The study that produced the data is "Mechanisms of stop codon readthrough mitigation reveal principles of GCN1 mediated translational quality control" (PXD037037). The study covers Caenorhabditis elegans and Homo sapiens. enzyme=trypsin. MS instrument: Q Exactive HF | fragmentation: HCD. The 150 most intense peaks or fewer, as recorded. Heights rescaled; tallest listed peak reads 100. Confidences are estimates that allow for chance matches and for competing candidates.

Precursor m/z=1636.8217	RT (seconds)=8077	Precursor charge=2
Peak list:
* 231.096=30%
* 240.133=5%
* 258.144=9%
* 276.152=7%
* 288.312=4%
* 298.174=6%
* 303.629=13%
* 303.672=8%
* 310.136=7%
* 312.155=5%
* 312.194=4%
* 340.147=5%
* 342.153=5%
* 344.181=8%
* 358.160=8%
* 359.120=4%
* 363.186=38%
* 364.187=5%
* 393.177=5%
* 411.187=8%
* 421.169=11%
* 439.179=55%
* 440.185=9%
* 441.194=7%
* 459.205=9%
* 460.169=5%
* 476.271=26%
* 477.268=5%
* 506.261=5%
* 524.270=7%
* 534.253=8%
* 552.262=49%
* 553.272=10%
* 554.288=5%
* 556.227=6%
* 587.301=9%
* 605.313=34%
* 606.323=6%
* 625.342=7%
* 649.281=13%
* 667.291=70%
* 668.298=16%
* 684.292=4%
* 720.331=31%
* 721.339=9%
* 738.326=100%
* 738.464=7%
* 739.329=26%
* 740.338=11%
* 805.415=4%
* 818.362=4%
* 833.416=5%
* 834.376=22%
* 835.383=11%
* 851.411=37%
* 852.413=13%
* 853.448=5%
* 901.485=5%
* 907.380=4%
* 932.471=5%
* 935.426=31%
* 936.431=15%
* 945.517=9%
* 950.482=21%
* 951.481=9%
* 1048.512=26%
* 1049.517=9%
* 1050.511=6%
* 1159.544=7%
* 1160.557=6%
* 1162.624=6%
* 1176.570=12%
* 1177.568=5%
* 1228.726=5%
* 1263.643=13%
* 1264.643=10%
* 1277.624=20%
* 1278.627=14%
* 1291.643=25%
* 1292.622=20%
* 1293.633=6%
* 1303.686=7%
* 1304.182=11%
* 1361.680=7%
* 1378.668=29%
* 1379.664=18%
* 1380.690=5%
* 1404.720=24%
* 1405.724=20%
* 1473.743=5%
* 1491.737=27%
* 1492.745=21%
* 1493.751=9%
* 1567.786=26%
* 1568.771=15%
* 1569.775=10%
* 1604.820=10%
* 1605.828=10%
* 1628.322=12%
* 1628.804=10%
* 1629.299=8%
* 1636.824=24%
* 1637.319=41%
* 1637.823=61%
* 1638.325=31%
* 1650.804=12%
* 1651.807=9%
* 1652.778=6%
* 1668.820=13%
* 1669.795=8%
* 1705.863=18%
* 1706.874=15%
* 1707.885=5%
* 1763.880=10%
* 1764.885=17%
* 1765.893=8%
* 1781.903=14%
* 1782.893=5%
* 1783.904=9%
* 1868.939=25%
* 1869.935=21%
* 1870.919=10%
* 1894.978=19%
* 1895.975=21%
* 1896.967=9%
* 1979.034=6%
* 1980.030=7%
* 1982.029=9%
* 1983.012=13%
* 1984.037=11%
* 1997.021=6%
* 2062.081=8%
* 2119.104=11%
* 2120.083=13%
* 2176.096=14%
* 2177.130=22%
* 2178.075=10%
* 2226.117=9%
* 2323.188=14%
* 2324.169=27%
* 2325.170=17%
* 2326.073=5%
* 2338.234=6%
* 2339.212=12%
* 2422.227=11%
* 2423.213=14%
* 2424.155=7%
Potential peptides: {"[-17.0265]-QPTELDALVFGHLYTILTTQLTNDELSEK": "99%"}
Elemental formula: C147H230N34O50
Calculated monoisotopic mass: 3271.6500 Da
Error: -6.5 ppm
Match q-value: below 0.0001
Organism: Homo sapiens
Order taken from the database: Q1-T3, E28-K29
Assigned peaks: b7 738.326; b6 667.291; parent++ 13C2 1637.823; b4 439.179; b5 552.262; parent++ 13C 1637.319; y3 363.186; b8 851.411; y5 605.313; y6 720.331; y8 935.426; parent++ 13C3 1638.325; int TE 231.096; y12 1378.668; y13 1491.737; b14 1567.786; b7 13C 739.329; y9 1048.512; y4 476.271; y16 1868.939; b12 1291.643; parent++ 1636.824; b13 1404.720; y7 834.376; b9 950.482; y16 13C 1869.935; b17 13C 1895.975; y13 13C 1492.745; y11 1277.624; b13 13C 1405.724; b17 1894.978; y12 13C 1379.664; y15 1705.863; b16-NH3 1764.885; b6 13C 668.298; y8 13C 936.431; y15 13C 1706.874; y11 13C 1278.627; y20 2323.188; y21 13C 2423.213; y19 2176.096; b16 1781.903; b15 1668.820; b8 13C 852.413; b6-H2O 649.281; parent-NH3++ 1628.322; y10 1176.570; b15-H2O 1650.804; y21 2422.227; y7 13C 835.383; y23++ 13C 1304.182; b7 13C2 740.338; b4-H2O 421.169; y18 2119.104; y14 13C 1605.828; y14 1604.820; b16-H2O 1763.880; int TELD 459.205; y13 13C2 1493.751; b17 13C2 1896.967; b15-H2O 13C 1651.807; y5-H2O 587.301; b4 13C 440.185; y6 13C 721.339; b9 13C 951.481; y9 13C 1049.517; y17 1982.029; b16 13C2 1783.904; y2-H2O 258.144; a4 411.187; b16-NH3 13C 1765.893; int TEL 344.181; b5-H2O 534.253; int ELD 358.160; b18-NH3 13C 1980.030; y10-NH3 1159.544; a5 524.270; y2 276.152; b3 310.136; y23++ 1303.686; b21 2338.234; b18-NH3 1979.034; y10-NH3 13C 1160.557; y9 13C2 1050.511; b16 13C 1782.893; y13-H2O 1473.743; b8-H2O 833.416; y15 13C2 1707.885; y3 13C 364.187; y15++ 853.448; b9-H2O 932.471; int FGH 342.153; y10 13C 1177.568; int ELD-H2O 340.147; int NDE 359.120